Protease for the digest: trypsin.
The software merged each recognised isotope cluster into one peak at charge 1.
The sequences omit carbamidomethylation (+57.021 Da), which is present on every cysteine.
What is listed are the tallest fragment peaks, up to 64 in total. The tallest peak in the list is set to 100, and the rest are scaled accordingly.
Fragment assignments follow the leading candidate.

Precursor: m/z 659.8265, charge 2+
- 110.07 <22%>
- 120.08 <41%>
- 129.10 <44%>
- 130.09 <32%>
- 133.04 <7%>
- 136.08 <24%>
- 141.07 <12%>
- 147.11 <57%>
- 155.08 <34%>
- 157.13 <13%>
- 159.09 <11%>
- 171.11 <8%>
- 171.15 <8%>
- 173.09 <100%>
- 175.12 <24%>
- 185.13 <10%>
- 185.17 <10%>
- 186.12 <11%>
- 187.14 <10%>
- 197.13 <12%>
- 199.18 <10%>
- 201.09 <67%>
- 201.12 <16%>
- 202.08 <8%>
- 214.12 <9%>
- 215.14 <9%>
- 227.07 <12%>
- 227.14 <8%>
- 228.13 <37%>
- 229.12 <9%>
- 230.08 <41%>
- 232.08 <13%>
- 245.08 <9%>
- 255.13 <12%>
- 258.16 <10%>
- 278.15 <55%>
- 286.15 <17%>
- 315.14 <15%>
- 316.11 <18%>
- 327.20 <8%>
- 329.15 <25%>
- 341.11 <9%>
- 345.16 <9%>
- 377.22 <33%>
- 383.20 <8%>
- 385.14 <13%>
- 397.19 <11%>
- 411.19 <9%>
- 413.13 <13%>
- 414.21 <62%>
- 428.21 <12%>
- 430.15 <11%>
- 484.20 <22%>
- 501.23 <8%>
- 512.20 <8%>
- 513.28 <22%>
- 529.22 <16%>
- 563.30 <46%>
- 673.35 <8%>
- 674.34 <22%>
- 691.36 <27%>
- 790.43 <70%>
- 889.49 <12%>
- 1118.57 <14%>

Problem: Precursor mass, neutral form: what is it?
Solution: 1317.638 Da, calculated as (m/z − 1.00728) × 2.

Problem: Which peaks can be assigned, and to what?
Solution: y1+ (147.11); y2+ (278.15); y3+ (377.22); y4+ (563.30); y5+ (691.36); y6+ (790.43); y7+ (889.49); y9+ (1118.57); b2+ (201.09); b3+ (316.11); b4+ (430.15); b5+ (529.22); y1-H2O+ (129.10); y1-NH3+ (130.09); y5-NH3+ (674.34); b4-NH3+ (413.13); b5-NH3+ (512.20); a2+ (173.09); a5+ (501.23); internal-NV-CO (186.12); internal-DN-CO (202.08); internal-NV (214.12); internal-ED-H2O (227.07); internal-VQ (228.13); internal-DN (230.08); internal-ED (245.08); internal-WV (286.15); internal-QW (315.14); internal-VVQ (327.20); internal-DNV (329.15); internal-VQW (414.21); internal-DNVV (428.21); internal-VVQW (513.28); W immonium (159.09)

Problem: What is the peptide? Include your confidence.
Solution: AEDNVVQWVMK (99%)

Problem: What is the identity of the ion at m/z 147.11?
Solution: The peak at m/z 147.11 belongs to y1+, i.e. the last residue (K), charge 1+.

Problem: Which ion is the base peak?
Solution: Identity of m/z 173.09: a2+ - the first 2 residues (AE), charge 1+, minus CO.